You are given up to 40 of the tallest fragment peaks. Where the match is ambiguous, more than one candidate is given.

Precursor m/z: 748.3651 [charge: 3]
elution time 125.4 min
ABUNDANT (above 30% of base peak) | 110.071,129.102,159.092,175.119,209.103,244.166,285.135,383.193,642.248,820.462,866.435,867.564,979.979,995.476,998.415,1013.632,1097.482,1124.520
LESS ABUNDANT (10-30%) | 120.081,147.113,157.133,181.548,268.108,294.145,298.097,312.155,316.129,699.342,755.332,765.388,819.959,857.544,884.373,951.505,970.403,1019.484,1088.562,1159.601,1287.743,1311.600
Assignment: FHWEQDQIAHMK[+56.0262]NYIAR (0.35) or something else (0.65)
Neutral mass: 2242.073 Da
Ions assigned:
175.119	y1
820.462	y6
951.505	y7
1088.562	y8
1159.601	y9
979.979	y15++
699.342	y16+++
285.135	b2
110.071	imm H
120.081	imm F
159.092	imm W

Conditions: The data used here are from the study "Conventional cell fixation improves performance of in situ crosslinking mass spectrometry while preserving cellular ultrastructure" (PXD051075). Organisms in this study: Escherichia coli and Homo sapiens. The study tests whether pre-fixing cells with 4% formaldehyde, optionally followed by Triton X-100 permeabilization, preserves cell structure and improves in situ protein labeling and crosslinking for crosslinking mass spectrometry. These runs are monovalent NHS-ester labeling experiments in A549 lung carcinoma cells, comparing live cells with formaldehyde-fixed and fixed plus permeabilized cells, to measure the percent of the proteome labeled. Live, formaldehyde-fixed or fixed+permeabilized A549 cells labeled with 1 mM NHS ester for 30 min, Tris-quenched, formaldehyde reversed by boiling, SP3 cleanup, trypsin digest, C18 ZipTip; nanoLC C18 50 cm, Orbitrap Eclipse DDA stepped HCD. The sample: strain: A549; material: cells; treatment: no fixation; dose: 1 mM labeling reagent; time: 30 min labeling; medium: Ham's F-12K with 10% FBS. The sample was digested using trypsin. Acquired on Orbitrap Eclipse with HCD.